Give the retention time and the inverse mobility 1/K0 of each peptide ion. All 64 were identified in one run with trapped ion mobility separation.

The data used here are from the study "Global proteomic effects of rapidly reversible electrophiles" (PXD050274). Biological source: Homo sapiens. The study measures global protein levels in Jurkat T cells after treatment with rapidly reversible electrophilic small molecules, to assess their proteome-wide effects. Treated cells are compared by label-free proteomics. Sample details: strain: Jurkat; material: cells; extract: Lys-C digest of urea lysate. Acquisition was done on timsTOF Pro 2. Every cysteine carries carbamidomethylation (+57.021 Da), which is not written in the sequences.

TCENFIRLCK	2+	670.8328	26.3	0.975
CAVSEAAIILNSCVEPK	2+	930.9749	37.4	1.214
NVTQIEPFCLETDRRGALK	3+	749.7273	31.0	0.922
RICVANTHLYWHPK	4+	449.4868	24.8	0.738
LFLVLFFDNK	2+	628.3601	51.6	0.941
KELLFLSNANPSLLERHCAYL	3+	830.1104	38.8	0.983
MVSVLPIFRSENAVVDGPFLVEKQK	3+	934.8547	43.4	1.133
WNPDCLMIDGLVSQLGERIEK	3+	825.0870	49.0	1.082
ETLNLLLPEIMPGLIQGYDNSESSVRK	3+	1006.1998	50.4	1.198
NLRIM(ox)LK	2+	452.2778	23.6	0.814
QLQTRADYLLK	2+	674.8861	25.3	1.011
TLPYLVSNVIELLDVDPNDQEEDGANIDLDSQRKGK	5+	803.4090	52.1	0.970
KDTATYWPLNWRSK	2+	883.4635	32.1	1.082
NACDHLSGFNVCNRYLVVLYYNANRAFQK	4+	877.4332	42.5	1.070
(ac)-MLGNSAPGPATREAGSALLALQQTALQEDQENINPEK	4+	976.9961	47.9	1.142
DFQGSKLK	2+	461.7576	16.8	0.807
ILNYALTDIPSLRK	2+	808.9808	36.2	1.086
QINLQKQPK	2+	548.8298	16.1	0.886
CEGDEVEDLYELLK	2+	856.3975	45.5	1.090
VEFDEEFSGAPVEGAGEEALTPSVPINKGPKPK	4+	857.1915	35.0	1.031
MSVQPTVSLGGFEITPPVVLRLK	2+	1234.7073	46.8	1.272
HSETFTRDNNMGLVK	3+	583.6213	22.0	0.884
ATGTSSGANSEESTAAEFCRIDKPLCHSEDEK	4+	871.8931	26.5	1.016
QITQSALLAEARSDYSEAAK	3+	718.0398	32.8	0.963
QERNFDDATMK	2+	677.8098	18.2	0.933
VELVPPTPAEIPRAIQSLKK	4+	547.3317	37.8	0.855
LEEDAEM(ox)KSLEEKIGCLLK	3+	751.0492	40.3	0.977
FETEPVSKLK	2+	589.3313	21.8	0.941
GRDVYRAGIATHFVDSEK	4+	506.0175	24.0	0.858
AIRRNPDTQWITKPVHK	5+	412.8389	19.8	0.772
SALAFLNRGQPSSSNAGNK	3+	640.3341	27.4	0.848
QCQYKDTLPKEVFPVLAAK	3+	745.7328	34.0	1.007
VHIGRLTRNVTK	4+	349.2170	16.7	0.723
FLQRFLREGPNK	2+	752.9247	25.4	1.058
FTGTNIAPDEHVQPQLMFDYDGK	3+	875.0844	36.9	0.972
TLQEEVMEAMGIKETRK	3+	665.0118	37.6	0.868
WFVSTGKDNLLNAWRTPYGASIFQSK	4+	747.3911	43.5	0.990
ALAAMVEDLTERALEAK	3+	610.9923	45.8	0.875
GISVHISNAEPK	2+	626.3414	22.6	0.941
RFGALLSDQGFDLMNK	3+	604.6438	38.6	0.800
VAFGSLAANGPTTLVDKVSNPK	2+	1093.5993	35.9	1.271
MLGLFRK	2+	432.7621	27.7	0.807
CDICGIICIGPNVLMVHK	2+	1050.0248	42.7	1.205
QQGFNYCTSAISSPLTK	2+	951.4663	33.0	1.135
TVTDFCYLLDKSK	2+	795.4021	34.4	1.087
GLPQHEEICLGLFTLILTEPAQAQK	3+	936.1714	50.9	1.132
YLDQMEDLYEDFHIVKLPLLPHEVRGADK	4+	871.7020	44.4	1.054
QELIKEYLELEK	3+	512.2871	34.5	0.820
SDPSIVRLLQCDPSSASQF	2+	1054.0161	41.6	1.182
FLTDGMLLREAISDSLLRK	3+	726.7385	44.1	0.975
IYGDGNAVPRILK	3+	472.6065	28.7	0.825
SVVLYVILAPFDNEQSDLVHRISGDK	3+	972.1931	48.6	1.050
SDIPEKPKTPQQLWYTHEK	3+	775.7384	25.0	0.955
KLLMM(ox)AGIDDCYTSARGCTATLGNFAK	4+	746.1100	33.1	0.982
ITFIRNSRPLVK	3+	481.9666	24.0	0.790
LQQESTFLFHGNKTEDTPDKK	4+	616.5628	23.5	0.882
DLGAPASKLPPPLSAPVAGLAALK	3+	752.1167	43.4	1.078
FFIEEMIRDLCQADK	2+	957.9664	48.5	1.199
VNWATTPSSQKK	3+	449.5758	19.1	0.733
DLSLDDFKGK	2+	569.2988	29.3	0.909
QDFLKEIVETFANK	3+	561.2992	48.7	0.814
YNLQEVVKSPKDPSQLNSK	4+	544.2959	26.5	0.872
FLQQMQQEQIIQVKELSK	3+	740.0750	34.1	0.975
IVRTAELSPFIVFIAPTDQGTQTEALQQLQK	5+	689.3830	46.9	0.968